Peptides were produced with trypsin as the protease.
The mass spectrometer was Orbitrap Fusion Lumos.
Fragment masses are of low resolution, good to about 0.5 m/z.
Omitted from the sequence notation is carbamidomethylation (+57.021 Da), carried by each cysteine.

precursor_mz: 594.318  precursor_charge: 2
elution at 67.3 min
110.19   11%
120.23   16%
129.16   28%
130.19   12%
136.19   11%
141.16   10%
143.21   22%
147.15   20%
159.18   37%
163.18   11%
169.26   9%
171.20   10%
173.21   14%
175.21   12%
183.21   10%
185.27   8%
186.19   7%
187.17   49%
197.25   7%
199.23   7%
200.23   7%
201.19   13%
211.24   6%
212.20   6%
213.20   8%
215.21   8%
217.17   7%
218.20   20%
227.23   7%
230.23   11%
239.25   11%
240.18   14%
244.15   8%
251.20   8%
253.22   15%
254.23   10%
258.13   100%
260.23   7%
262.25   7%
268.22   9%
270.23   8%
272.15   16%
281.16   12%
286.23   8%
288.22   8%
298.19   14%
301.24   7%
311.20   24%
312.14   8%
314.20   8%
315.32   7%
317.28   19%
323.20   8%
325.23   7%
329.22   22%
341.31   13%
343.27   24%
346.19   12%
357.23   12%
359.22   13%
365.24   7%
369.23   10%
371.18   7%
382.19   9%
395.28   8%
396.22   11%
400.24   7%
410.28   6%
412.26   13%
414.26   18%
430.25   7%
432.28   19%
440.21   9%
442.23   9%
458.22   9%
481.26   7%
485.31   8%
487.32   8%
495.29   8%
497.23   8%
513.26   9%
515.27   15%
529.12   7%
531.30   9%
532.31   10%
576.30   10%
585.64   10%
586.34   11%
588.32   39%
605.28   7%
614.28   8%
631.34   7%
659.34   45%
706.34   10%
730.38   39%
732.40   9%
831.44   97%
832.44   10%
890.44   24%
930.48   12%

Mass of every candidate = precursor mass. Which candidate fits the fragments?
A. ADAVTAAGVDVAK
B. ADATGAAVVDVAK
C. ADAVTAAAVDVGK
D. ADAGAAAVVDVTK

Candidate A, ADAVTAAGVDVAK. Totals of matched b and y ions: 16 for A, 11 for B, 12 for C and 5 for D.

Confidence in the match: near certain
Assignments:
147.15 → y1
218.20 → y2
317.28 → y3
432.28 → y4
531.30 → y5
588.32 → y6
659.34 → y7
730.38 → y8
831.44 → y9
930.48 → y10
187.17 → b2
258.13 → b3
357.23 → b4
458.22 → b5
129.16 → y1-18
200.23 → y2-18
201.19 → y2-17
414.26 → y4-18
240.18 → b3-18
440.21 → b5-18
159.18 → a2
230.23 → a3
329.22 → a4
430.25 → a5
832.44 → y9 isotope